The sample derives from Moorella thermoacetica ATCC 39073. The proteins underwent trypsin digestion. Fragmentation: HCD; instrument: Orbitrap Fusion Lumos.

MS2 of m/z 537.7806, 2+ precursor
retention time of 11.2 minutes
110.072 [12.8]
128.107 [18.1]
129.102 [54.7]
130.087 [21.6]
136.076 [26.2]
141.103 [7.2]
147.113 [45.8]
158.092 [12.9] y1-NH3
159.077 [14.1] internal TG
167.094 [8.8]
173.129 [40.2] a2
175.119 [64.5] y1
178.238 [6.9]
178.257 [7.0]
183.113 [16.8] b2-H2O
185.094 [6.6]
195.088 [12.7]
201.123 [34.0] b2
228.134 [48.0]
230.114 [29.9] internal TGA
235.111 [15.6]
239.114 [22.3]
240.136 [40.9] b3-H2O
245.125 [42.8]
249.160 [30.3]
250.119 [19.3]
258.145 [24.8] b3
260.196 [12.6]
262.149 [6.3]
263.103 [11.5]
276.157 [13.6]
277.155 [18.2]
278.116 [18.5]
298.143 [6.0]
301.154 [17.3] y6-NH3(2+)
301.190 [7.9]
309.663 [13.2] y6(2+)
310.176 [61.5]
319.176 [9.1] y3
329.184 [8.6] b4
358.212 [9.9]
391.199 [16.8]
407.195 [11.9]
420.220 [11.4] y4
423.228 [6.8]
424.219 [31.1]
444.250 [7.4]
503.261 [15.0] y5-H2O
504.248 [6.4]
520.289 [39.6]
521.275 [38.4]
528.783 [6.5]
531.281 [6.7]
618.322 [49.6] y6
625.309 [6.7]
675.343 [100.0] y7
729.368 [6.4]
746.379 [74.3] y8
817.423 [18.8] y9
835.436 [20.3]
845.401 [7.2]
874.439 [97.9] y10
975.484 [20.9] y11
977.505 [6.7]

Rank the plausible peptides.
VTGAAGPTTSGR, firm